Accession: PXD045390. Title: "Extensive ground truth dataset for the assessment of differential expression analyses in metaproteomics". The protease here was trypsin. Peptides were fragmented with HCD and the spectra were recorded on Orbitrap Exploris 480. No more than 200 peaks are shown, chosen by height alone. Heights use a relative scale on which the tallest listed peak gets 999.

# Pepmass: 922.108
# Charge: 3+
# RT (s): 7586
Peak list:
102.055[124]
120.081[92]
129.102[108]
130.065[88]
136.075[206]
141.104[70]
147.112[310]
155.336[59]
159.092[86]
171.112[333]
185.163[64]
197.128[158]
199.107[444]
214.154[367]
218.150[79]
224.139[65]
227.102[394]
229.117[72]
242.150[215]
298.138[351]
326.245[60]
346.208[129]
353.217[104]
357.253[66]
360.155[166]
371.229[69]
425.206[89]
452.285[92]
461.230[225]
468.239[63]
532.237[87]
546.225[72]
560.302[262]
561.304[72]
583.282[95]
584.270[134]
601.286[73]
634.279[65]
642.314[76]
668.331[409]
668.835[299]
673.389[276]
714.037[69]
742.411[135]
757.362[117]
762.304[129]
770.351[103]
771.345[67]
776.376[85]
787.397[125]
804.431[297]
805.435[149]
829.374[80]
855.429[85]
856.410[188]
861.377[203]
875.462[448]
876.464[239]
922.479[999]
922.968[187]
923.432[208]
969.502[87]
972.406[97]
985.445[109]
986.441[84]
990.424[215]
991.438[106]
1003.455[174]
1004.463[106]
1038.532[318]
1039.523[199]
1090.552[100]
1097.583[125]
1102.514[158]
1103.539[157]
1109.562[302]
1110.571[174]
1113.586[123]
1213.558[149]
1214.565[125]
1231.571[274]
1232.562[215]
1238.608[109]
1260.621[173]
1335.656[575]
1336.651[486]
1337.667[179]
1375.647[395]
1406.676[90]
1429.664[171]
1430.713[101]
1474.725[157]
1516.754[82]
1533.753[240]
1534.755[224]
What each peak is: 147.112 is y1 | 346.208 is y3 | 461.230 is y4 | 560.302 is y5 | 673.389 is y6 | 804.431 is y7 | 875.462 is y8 | 1038.532 is y9 | 1109.562 is y10 | 1238.608 is y11 | 1335.656 is y12 | 668.331 is y12(2+) | 1533.753 is y14 | 1213.558 is y21(2+) | 242.150 is b2 | 601.286 is b5 | 1003.455 is b8 | 1102.514 is b9 | 1231.571 is b10 | 1429.664 is b12 | 129.102 is y1-18 | 787.397 is y7-17 | 1516.754 is y14-17 | 224.139 is b2-18 | 583.282 is b5-18 | 584.270 is b5-17 | 770.351 is b6-17 | 856.410 is b7-18 | 985.445 is b8-18 | 214.154 is a2 | 171.112 is PT-28 internal | 199.107 is PT internal | 227.102 is EP internal | 229.117 is EV internal | 298.138 is PEA internal | 360.155 is PFD internal | 532.237 is PEAYA internal | 762.304 is PFDWSE internal | 102.055 is imm E | 120.081 is imm F | 136.075 is imm Y | 159.092 is imm W | 561.304 is y5 isotope | 668.835 is y12(2+) isotope | 805.435 is y7 isotope | 876.464 is y8 isotope | 986.441 is b8-18 isotope | 1004.463 is b8 isotope | 1110.571 is y10 isotope | 1336.651 is y12 isotope | 1534.755 is y14 isotope
Call: QLPFDWSEVEPTPEAYAMLVDAQK
Confidence: 0.99
Modifications: none
Molecular formula: C126H186N28O40S
Cleavages seen: 17 of 23
Measured neutral mass: 2763.302 Da
Order taken from the database: Q1-L2, F4-D5, W6-E8, P11-T12, A22-Q23
Likely also present: VGLTVDYQIVDNFYAK/2 at m/z 922.98, with 218.150 is y2 | 371.229 is b4 | 969.502 is y8 | 1260.621 is y10 | 1375.647 is y11 | 1474.725 is y12